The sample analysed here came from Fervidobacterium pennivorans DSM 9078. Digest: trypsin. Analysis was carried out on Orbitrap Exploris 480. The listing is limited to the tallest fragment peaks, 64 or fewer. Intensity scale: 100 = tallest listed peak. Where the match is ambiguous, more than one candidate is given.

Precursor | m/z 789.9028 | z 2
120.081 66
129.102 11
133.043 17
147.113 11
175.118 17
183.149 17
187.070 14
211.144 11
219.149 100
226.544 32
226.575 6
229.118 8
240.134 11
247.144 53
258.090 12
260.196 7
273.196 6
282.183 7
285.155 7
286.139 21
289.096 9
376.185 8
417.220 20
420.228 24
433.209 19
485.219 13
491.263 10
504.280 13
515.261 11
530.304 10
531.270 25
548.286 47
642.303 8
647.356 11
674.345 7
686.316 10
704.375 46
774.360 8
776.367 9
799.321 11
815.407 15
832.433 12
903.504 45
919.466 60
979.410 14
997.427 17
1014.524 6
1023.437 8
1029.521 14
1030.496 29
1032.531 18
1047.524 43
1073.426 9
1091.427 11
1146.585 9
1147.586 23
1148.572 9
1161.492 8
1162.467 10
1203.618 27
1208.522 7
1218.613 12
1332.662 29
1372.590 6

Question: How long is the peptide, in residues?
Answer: It contains 15 residues.

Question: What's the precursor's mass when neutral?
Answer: Multiplying (m/z − 1.00728) by 2 gives a neutral mass of 1577.791 Da.

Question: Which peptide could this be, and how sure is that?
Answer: {"FVEGVQSQGVGAC(cam)LK": "99%"}

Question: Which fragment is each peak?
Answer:
* 120.081 = Imm-F
* 129.102 = y1-18
* 133.043 = Imm-C(cam)
* 147.113 = y1
* 187.070 = internal EG
* 219.149 = a2
* 229.118 = internal VE
* 247.144 = b2
* 260.196 = y2
* 285.155 = internal GVQ
* 286.139 = internal VEG
* 289.096 = internal GAC(cam)
* 376.185 = b3
* 420.228 = y3
* 433.209 = b4
* 491.263 = y4
* 515.261 = y10-18^2
* 548.286 = y5
* 647.356 = y6
* 704.375 = y7
* 815.407 = y8-17
* 832.433 = y8
* 919.466 = y9
* 1029.521 = y10-18
* 1030.496 = y10-17
* 1047.524 = y10
* 1146.585 = y11
* 1203.618 = y12
* 1332.662 = y13

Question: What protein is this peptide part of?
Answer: Beta-glucosidase-like glycosyl hydrolase (Ferpe_0440, H9UAN7), residues 150 to 164.